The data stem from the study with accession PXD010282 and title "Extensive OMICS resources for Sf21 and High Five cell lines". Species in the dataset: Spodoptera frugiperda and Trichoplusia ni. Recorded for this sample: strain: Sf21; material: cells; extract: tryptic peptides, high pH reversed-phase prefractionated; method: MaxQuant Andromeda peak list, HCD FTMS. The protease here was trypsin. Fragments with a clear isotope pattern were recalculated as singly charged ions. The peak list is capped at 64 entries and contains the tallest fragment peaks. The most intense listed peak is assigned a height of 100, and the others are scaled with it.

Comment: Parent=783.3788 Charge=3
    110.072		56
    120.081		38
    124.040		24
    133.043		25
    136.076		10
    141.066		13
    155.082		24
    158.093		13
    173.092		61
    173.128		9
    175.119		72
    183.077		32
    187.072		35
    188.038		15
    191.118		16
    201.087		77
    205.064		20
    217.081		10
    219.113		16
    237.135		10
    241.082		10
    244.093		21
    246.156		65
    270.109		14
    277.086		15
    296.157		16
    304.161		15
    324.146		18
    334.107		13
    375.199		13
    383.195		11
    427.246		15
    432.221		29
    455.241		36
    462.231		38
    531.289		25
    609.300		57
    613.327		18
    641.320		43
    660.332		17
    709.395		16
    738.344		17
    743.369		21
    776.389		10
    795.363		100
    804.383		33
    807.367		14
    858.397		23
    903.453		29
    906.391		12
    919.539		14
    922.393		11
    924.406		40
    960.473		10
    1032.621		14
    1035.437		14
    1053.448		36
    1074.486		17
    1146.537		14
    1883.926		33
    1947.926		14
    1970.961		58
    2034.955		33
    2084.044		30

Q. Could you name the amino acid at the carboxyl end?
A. Residue: arginine (R).

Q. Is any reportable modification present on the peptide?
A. Yes, this peptide carries carbamidomethylation on C11 and oxidation on M15.

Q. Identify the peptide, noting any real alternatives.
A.
1) EALSGLRPLLC[Carbamidomethyl]SEDM[Oxidation]EVQER	0.99

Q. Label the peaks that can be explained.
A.
| m/z | ion |
|---|---|
| 201.087 | b2 |
| 175.119 | y1 |
| 173.092 | a2 |
| 1970.961 | y17-CH4SO |
| 1883.926 | y16-CH4SO |
| 2034.955 | y17 |
| 183.077 | b2-H2O |
| 2084.044 | y18-CH4SO |
| 432.221 | y3 |
| 133.043 | imm. C(cam) |
| 531.289 | y4 |
| 858.397 | y7-CH4SO |
| 743.369 | y6-CH4SO |
| 660.332 | y5 |
| 296.157 | b3-H2O |
| 709.395 | b7-H2O |
| 304.161 | y2 |
| 1032.621 | b10-H2O |
| 1947.926 | y16 |
| 919.539 | b9-H2O |
| 807.367 | y6 |
| 158.093 | y1-NH3 |
| 383.195 | b4-H2O |
| 922.393 | y7 |

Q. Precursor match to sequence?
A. The mass error is -0.1 ppm, as the calculated m/z is 783.3789.